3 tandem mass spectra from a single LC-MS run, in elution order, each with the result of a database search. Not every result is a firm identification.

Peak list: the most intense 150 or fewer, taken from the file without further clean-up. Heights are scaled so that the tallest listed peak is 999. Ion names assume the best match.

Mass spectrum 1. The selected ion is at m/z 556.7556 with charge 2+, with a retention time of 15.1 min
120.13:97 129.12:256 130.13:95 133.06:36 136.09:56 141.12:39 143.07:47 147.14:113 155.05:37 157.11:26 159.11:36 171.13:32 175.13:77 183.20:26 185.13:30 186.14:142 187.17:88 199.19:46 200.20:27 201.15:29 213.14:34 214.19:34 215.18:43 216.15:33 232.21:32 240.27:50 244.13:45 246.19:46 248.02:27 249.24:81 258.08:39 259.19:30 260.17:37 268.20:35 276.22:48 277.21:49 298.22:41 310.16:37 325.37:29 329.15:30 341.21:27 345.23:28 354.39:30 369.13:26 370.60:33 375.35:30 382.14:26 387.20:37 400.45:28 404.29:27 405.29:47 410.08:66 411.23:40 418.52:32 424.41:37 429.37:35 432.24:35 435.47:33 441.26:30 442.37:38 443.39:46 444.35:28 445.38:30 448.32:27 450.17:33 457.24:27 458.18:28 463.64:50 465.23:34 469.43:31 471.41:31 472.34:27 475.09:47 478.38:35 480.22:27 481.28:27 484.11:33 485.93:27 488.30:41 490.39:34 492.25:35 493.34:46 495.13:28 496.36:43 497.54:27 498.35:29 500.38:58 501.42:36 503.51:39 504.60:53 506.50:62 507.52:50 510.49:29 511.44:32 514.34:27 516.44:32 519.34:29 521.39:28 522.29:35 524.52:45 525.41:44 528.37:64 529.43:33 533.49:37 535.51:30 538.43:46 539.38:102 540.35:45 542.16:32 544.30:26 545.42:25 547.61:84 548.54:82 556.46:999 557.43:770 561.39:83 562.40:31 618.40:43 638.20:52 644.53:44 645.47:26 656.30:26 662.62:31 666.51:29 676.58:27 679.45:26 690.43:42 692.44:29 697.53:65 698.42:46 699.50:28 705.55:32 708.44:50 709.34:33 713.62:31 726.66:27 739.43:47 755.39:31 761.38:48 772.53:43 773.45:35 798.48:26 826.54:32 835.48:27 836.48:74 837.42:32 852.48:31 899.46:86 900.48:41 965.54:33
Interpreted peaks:
mz,ion
129.12,y1-H2O
136.09,imm(Y)
147.14,y1
186.14,a2
214.19,b2
276.22,y2
404.29,y3
547.61,prec-H2O++
739.43,y6
899.46,y7
900.48,y7 isotope
First choice: [Carbamidomethyl]-GVC[Carbamidomethyl]TYAQEK
Certainty: 65%

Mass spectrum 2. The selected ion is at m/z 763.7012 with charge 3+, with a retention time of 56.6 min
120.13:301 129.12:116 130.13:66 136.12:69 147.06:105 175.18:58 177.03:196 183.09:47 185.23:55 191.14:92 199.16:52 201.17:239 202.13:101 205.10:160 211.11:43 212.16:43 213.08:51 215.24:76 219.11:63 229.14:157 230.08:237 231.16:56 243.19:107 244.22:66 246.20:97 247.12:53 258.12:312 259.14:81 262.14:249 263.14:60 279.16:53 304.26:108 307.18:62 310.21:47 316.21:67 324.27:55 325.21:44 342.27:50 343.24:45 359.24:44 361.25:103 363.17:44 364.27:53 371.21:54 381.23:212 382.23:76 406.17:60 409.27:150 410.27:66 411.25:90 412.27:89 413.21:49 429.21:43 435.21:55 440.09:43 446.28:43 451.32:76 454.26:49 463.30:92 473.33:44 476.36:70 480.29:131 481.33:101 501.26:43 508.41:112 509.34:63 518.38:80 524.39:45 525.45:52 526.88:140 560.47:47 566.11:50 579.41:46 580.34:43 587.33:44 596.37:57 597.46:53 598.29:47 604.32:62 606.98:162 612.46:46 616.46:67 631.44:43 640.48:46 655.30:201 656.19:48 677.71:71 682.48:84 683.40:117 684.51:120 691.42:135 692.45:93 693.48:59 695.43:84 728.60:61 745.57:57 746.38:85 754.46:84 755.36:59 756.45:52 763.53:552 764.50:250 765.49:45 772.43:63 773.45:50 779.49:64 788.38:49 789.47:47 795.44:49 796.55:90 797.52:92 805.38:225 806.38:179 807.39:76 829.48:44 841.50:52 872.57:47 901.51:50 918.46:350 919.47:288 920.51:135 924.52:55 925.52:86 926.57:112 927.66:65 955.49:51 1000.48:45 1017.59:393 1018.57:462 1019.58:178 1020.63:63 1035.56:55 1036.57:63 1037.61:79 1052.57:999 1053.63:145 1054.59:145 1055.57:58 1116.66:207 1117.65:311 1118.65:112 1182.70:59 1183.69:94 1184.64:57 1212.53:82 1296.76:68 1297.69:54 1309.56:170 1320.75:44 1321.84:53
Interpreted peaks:
mz,ion
129.12,y1-H2O
136.12,imm(Y)
147.06,y1
205.10,y3++
229.14,y2-NH3
230.08,b3
246.20,y2
304.26,y5++
409.27,y3
508.41,y4
526.88,y9++
596.37,b6
695.43,b7
746.38,b14-H2O++
779.49,y7
797.52,y14++
1052.57,y9
1053.63,y9 isotope
First choice: DGGQHTVPSEDLC[Carbamidomethyl]IGDVVYVK picked at isotope +1
Certainty: 99%

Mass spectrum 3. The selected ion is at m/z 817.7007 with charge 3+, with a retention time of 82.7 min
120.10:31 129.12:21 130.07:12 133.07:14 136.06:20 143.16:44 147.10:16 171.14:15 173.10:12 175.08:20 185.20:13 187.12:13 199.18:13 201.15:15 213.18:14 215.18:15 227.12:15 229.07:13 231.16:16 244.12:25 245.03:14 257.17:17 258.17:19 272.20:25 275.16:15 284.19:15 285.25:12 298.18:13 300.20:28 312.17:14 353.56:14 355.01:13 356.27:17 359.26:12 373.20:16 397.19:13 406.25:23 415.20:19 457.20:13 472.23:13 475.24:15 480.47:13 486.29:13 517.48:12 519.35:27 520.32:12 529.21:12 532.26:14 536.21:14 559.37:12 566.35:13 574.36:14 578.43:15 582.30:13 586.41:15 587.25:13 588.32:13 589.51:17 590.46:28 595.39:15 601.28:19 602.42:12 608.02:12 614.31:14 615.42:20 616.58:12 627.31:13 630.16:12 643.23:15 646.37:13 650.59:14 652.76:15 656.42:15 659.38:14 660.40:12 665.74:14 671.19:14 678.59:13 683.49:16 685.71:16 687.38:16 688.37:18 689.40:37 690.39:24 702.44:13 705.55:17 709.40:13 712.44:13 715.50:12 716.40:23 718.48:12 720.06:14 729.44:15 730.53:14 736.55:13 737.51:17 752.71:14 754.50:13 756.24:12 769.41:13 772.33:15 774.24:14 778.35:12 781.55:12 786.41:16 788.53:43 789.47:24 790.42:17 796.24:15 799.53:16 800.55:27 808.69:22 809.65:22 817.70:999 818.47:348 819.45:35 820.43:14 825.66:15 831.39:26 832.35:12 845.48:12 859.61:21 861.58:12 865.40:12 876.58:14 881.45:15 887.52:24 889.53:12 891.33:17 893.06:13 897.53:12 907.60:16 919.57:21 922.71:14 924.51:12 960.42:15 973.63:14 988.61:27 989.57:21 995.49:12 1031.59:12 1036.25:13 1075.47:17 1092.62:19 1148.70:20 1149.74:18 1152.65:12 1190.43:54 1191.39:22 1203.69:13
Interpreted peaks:
mz,ion
129.12,y1-H2O
143.16,a1
147.10,y1
171.14,b1
257.17,y2-H2O
272.20,a2
275.16,y2
300.20,b2
397.19,b3-H2O
406.25,y3
415.20,b3
486.29,b4
519.35,y4
520.32,y4 isotope
590.46,y5
601.28,b5
689.40,y6
716.40,b6
788.53,y7
789.47,y7 isotope
831.39,b7
832.35,b7 isotope
887.52,y8
960.42,b8
988.61,y9
989.57,y9 isotope
1075.47,b9
1148.70,y10
1149.74,y10 isotope
1190.43,b10
1191.39,b10 isotope
First choice: [Carbamidomethyl]-LEDADDDEDDLC[Carbamidomethyl]TVVVALMQK
Certainty: 80%
Other contenders: LE[Carbamidomethyl]DADDDEDDLC[Carbamidomethyl]TVVVALMQK (5%)
Same sequence; the site is what is uncertain.

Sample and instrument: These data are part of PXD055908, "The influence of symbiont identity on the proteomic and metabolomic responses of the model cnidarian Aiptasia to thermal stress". Taxonomy: Exaiptasia diaphana. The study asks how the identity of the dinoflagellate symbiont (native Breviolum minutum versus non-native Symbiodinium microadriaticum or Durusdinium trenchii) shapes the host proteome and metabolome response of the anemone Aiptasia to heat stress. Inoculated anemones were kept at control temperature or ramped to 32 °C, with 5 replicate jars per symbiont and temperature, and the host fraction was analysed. The sample: material: host tissue fraction (symbionts removed). Proteins were cut into peptides with trypsin. Measured on Orbitrap Fusion Lumos (HCD). Fragments were measured at unit resolution, so match them within 0.5 m/z.